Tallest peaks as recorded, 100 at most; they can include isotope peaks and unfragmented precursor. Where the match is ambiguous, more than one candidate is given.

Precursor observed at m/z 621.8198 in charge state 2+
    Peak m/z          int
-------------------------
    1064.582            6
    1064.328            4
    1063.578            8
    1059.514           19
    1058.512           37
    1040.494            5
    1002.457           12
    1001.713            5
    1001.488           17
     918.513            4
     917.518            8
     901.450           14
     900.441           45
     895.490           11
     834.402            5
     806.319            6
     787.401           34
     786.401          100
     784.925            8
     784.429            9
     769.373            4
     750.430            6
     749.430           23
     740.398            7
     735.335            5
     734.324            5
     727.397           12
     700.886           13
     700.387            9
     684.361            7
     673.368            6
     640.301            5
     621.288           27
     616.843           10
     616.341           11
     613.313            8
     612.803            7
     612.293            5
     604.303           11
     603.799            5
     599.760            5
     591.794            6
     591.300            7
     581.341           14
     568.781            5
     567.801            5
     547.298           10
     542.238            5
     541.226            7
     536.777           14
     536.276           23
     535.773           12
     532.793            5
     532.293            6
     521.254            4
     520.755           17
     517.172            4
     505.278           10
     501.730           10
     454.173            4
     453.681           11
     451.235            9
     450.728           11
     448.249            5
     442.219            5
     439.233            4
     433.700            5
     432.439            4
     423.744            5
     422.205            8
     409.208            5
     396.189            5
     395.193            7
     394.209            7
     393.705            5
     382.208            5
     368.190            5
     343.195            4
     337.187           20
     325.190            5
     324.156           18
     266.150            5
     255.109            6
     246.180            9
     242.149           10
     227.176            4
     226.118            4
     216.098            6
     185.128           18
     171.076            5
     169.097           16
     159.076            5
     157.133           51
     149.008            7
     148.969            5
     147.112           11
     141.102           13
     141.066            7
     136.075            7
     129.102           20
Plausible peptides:
  ALGTNPT[Formyl]NAEVK [85%]
Elemental formula: C52H87N15O20
Theoretical neutral mass: 1241.6252 Da
Error: -0.1 ppm
Backbone bonds with an ion: 6 of 11
Measured neutral mass: 1241.625 Da
Residues the ladder does not order: A1-L2, P6-E10
What each peak is: y1-H2O = 129.102, int. GT-H2O = 141.066, y1 = 147.112, a2 = 157.133, int. GT = 159.076, b2 = 185.128, int. TN = 216.098, b3 = 242.149, y2 = 246.180, b4-H2O = 325.190, b4 = 343.195, y7^2 = 393.705, b5-H2O = 439.233, y8^2 = 450.728, y10-H2O^2 = 520.755, y10-H2O^2+i = 521.254, b6-H2O = 536.276, int. PT[Formyl]NAE = 541.226, precursor-NH3^2 = 613.313, y7-NH3 = 769.373, y7 = 786.401, y7+i = 787.401, y8 = 900.441, y8+i = 901.450, y9 = 1001.488, y10-H2O = 1040.494, y10 = 1058.512, y10+i = 1059.514

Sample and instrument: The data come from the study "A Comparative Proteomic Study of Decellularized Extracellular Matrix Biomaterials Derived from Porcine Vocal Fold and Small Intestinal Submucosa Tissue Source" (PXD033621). The sample under study is from Sus scrofa. Recorded for this sample: material: vocal fold; treatment: decellularized. Proteins were proteolysed with trypsin. MS used: Orbitrap Fusion.